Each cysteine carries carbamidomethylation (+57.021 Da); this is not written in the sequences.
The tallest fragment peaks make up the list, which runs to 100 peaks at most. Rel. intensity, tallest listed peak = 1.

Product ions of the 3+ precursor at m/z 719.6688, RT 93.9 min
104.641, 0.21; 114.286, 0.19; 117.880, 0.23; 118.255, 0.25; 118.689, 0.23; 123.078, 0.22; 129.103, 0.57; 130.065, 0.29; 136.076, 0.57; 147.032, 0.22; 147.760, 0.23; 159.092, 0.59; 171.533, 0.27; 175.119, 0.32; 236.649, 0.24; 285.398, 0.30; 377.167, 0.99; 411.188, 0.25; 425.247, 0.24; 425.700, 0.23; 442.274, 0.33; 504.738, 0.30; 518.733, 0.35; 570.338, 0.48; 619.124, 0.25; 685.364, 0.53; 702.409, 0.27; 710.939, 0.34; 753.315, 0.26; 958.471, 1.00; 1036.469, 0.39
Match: SQHERDPWYSWDQPGLR, 0.99
Mods: none
Calculated mass: 2155.9824 Da
Intensity explained: 56%
Cleavages seen: 8 of 16
Species: Homo sapiens
Order taken from the database: S1-D6, S10-W11, P14-L16
Matched peaks:
ion	m/z
imm. Y	136.076
imm. W	159.092
y1	175.119
b6^2	377.167
y4-17	425.247
b7^2	425.700
y4	442.274
b8^2	518.733
y5	570.338
y6	685.364
b6	753.315
y8	958.471
b8	1036.469

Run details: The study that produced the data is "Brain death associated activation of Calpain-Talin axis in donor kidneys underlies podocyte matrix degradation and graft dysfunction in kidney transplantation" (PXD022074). Organism: Homo sapiens. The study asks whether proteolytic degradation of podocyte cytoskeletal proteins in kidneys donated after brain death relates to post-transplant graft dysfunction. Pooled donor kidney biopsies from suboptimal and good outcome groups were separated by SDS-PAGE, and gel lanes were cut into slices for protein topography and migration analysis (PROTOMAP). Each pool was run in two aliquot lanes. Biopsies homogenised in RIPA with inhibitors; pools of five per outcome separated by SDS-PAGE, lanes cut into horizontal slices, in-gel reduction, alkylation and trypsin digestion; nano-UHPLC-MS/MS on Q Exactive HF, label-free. The sample: run type: fraction series; material: kidney cortex biopsy, pooled; fraction: gel slice 21. Proteins were cut into peptides with trypsin. Instrument used: Q Exactive HF.